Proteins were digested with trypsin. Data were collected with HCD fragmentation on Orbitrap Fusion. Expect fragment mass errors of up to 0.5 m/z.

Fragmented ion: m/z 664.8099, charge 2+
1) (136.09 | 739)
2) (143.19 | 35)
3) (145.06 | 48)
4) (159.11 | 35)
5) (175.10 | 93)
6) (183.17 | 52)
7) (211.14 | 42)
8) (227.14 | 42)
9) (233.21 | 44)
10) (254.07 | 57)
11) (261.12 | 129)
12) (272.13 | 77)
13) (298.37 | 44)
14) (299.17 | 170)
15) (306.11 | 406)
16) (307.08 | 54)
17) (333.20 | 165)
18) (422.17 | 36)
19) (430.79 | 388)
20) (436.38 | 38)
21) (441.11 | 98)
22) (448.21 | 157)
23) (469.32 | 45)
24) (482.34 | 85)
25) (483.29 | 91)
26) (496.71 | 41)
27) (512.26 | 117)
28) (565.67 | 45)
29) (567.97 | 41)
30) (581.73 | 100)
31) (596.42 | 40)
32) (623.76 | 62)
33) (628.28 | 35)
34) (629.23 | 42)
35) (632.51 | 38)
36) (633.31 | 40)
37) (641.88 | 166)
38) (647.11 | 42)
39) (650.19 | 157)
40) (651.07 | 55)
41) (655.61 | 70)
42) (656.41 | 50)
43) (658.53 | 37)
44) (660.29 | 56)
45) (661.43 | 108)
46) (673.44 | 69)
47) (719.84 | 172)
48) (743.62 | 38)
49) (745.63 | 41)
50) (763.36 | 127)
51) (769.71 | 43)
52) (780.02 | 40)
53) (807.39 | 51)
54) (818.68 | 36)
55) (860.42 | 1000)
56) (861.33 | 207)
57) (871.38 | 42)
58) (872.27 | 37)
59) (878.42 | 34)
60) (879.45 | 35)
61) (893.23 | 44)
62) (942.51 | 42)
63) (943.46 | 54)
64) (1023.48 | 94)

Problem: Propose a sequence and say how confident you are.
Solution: AAYYPLSDDGTR - firm

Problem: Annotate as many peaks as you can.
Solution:
m/z 175.10: y(1)
m/z 333.20: y(3)
m/z 448.21: y(4)
m/z 650.19: y(6)
m/z 763.36: y(7)
m/z 860.42: y(8)
m/z 430.79: y(8)++
m/z 1023.48: y(9)
m/z 512.26: y(9)++
m/z 143.19: b(2)
m/z 306.11: b(3)
m/z 469.32: b(4)
m/z 633.31: y(6)-NH3
m/z 661.43: b(6)-H2O
m/z 136.09: imm. Y
m/z 651.07: y(6) iso1
m/z 861.33: y(8) iso1

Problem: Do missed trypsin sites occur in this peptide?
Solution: Zero.

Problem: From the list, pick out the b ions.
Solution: b2, b3 and b4.

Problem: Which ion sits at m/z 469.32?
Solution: m/z 469.32 is due to b(4), that is, the first 4 residues (AAYY), charge 1+.